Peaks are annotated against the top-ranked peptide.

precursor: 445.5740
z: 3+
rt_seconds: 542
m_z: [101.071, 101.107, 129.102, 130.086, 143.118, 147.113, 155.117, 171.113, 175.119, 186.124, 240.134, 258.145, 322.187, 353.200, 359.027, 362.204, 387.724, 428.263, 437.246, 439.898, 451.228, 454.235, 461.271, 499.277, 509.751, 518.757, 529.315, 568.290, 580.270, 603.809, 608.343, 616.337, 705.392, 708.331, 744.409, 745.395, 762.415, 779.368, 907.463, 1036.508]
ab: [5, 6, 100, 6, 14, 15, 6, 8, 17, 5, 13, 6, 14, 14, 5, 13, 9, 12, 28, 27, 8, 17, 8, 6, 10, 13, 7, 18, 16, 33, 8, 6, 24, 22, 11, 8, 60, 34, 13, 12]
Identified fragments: 175.119: y1+ +R; 322.187: y2+ +F; 451.228: y3+ +E; 580.270: y4+ +E; 708.331: y5+ +Q; 779.368: y6+ +A; 907.463: y7+ +K; 454.235: y7++; 1036.508: y8+ +E; 518.757: y8++; 568.290: y9++ +V; 603.809: y10++ +A; 509.751: y8-H2O++; 101.107: a1+; 439.898: precursor-NH3+++; 101.071: imm Q
Ranked matches:
1. KAVEKAQEEFR (confident, 99%)
Modified residues: none
Theoretical neutral mass: 1333.6990 Da
Precursor error: +0.9 ppm
Backbone bonds with an ion: 10 of 10
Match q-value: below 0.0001
Protein match: enoyl-[acyl-carrier-protein] reductase (Amuc_1190, B2URD0)
Position in protein: 312-322
Taxon: Akkermansia muciniphila
Probably co-isolated: KGPFVSQK, charge 2, m/z 445.76; its peaks: 147.113: y1+; 186.124: b2+; 362.204: y3+; 461.271: y4+; 529.315: b5+; 608.343: y5+; 705.392: y6+; 762.415: y7+

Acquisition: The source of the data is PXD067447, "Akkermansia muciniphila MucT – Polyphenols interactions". Sample species: Akkermansia muciniphila ATCC BAA-835. Sample conditions: strain: MucT (ATCC BAA-835); material: cells; medium: basal medium; treatment: vehicle control; time: 21 h. Proteolysis: trypsin. Spectra were recorded on Orbitrap Exploris 480 using HCD fragmentation.